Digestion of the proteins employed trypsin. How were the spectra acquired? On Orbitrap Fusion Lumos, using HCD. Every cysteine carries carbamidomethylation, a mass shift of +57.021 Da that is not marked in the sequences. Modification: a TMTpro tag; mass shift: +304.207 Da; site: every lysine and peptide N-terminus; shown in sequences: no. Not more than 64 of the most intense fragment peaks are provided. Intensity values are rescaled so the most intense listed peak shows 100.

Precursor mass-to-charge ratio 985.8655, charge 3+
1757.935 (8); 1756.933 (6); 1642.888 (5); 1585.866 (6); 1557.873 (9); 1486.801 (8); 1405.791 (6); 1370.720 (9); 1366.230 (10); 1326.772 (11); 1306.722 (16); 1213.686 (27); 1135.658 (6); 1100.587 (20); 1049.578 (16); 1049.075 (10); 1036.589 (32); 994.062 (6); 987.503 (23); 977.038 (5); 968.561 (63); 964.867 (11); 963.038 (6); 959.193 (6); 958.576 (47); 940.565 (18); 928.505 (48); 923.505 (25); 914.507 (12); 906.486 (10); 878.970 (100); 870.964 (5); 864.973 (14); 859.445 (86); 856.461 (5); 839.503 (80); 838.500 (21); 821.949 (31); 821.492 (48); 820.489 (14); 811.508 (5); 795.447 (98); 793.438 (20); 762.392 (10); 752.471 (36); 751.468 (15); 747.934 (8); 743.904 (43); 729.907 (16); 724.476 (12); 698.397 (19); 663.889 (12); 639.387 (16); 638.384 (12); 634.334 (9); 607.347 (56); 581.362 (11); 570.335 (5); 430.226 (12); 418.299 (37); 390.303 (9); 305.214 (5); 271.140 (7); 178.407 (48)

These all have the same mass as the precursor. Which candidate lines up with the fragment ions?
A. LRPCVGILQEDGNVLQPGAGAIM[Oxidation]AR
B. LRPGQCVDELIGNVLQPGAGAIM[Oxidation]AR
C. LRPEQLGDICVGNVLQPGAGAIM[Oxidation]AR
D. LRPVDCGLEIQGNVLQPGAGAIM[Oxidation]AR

Final answer: C, LRPEQLGDICVGNVLQPGAGAIM[Oxidation]AR.

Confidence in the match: 99%
Annotation:
- internal-VGN, 271.140
- whole tag, 305.214
- a1, 390.303
- b1, 418.299
- y9^2+, 430.226
- y6-CH4SO, 570.335
- b8^2+, 607.347
- y6, 634.334
- b9^2+, 663.889
- y8-CH4SO, 698.397
- b10^2+, 743.904
- y8, 762.392
- b11^2+, 793.438
- y9-CH4SO, 795.447
- b12^2+, 821.949
- y9, 859.445
- b13^2+, 878.970
- y10-CH4SO, 923.505
- b14^2+, 928.505
- y10, 987.503
- y11-CH4SO, 1036.589
- b16^2+, 1049.075
- b16^2+ 13C, 1049.578
- y11, 1100.587
- y12-CH4SO, 1135.658
- b8, 1213.686
- y14-CH4SO, 1306.722
- b9, 1326.772
- y14, 1370.720
- y15-CH4SO, 1405.791
- b10, 1486.801
- a11, 1557.873
- b11, 1585.866
- b12, 1642.888
- b13, 1756.933
- b13 13C, 1757.935